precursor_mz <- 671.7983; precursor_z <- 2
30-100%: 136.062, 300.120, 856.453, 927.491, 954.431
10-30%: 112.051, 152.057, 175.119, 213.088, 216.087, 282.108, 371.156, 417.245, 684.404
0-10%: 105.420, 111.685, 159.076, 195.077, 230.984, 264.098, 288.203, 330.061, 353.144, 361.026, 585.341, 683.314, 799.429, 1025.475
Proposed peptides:
#1 [Acetyl]-STSAGDVS[Phospho]VEIR - very strong, 99%
Modified residues: acetylation on the N-terminus and phosphorylation on S8
Calculated mass: 1341.5813 Da
Precursor error: +0.5 ppm
Matched intensity: 69%
Bond coverage: 6 of 11
From protein: Caveolin (A0A913XYC6)
Location: 2-13
Neutral mass: 1341.582 Da
Order not shown by the fragments: S1-S3, G5-V7, S8-V9
Identified fragments: 159.076 is SA internal; 175.119 is y1; 213.088 is b2-H2O; 288.203 is y2; 300.120 is b3-H2O; 371.156 is b4-H2O; 417.245 is y3; 585.341 is y5-H3PO4; 683.314 is y5; 684.404 is y6-H3PO4; 799.429 is y7-H3PO4; 856.453 is y8-H3PO4; 927.491 is y9-H3PO4; 954.431 is y8; 1025.475 is y9

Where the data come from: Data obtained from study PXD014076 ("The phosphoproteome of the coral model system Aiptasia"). Organism of origin: Exaiptasia diaphana. Sample conditions: material: whole anemones; extract: TiO2 phosphopeptide enrichment after high pH fractionation. The peptides come from proteins digested with trypsin. The peak lists were processed by MaxQuant, which moves fragments of known charge to their 1+ m/z.